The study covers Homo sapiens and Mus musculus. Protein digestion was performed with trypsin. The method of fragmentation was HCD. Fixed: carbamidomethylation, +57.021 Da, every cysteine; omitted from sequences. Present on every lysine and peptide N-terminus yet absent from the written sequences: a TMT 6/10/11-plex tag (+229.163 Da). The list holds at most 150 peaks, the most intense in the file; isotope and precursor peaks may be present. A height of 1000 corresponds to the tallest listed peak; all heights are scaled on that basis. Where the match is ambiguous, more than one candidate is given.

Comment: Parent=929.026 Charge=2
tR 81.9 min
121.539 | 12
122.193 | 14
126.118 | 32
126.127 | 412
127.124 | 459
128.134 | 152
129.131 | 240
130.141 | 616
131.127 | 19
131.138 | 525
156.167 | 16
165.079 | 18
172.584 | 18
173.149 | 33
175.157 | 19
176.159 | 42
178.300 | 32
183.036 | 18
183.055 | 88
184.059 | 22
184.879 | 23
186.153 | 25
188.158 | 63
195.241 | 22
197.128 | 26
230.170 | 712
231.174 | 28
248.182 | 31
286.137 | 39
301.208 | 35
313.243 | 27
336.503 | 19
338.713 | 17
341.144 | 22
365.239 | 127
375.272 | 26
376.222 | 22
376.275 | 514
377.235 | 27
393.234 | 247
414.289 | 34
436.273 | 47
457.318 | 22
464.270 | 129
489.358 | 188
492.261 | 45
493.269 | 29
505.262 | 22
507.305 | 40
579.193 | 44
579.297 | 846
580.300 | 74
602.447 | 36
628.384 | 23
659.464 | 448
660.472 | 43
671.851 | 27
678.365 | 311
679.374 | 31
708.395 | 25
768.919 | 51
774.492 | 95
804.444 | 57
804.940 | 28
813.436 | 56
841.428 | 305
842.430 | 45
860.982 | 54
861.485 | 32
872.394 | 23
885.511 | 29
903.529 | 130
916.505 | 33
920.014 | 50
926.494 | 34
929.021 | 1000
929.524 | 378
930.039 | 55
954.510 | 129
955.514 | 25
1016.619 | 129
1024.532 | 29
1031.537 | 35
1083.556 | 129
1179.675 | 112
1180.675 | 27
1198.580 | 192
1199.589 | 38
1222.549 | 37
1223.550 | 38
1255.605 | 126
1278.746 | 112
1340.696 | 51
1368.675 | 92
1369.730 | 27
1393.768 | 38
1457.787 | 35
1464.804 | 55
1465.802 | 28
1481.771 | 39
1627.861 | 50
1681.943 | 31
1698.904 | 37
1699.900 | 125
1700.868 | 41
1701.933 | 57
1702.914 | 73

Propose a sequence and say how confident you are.
YADVYLEDGLIK
Probability: 99%

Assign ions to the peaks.
376.275 = y(1) +K, 489.358 = y(2) +I, 602.447 = y(3) +L, 659.464 = y(4) +G, 774.492 = y(5) +D, 903.529 = y(6) +E, 1016.619 = y(7) +L, 1179.675 = y(8) +Y, 1278.746 = y(9) +V, 1393.768 = y(10) +D, 1464.804 = y(11) +A, 393.234 = b(1) +Y, 464.270 = b(2) +A, 579.297 = b(3) +D, 678.365 = b(4) +V, 841.428 = b(5) +Y, 954.510 = b(6) +L, 1083.556 = b(7) +E, 1198.580 = b(8) +D, 1255.605 = b(9) +G, 1368.675 = b(10) +L, 1481.771 = b(11) +I, 365.239 = a(1), 436.273 = a(2), 813.436 = a(5), 1340.696 = a(10), 920.014 = precursor-H2O^2+, 929.021 = precursor^2+, 286.137 = ADV internal, 376.222 = VYL internal, 505.262 = VYLE internal, 230.170 = cleaved tag, 126.118 = tag reporter, 126.127 = tag reporter, 127.124 = tag reporter, 128.134 = tag reporter, 129.131 = tag reporter, 130.141 = tag reporter, 131.138 = tag reporter, 231.174 = cleaved tag isotope, 580.300 = b(3) isotope, 660.472 = y(4) isotope, 679.374 = b(4) isotope, 842.430 = b(5) isotope, 929.524 = precursor^2+ isotope, 955.514 = b(6) isotope, 1180.675 = y(8) isotope, 1199.589 = b(8) isotope, 1465.802 = y(11) isotope

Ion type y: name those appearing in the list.
y1, y2, y3, y4, y5, y6, y7, y8, y9, y10 and y11.

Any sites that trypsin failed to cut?
Missed sites: 0.